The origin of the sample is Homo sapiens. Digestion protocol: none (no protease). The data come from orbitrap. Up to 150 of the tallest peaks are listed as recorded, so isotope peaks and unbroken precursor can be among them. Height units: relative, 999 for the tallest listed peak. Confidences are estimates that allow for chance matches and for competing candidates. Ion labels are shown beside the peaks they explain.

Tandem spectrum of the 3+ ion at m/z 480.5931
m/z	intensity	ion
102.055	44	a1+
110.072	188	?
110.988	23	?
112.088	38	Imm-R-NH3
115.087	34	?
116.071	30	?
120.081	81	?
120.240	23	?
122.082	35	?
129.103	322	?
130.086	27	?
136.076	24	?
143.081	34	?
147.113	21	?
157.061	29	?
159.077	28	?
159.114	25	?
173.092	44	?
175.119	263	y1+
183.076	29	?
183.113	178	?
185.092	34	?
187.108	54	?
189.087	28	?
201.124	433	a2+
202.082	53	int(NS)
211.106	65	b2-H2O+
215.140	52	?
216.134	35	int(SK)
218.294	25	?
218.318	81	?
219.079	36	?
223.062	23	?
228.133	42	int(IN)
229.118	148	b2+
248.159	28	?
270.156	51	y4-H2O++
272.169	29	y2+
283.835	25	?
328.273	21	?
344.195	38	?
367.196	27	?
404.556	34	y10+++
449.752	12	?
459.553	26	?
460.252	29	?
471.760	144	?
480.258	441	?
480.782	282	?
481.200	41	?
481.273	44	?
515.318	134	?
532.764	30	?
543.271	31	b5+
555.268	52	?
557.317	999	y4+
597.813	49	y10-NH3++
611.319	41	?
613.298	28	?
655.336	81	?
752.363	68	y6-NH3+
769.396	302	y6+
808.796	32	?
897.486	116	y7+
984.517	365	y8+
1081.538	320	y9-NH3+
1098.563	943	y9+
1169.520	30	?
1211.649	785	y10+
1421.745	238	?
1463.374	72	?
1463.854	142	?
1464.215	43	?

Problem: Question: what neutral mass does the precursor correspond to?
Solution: Subtract 1.00728 from the m/z and multiply the result by 3: 1438.757 Da.

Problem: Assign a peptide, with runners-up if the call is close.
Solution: EVINSKPDERPR, 99%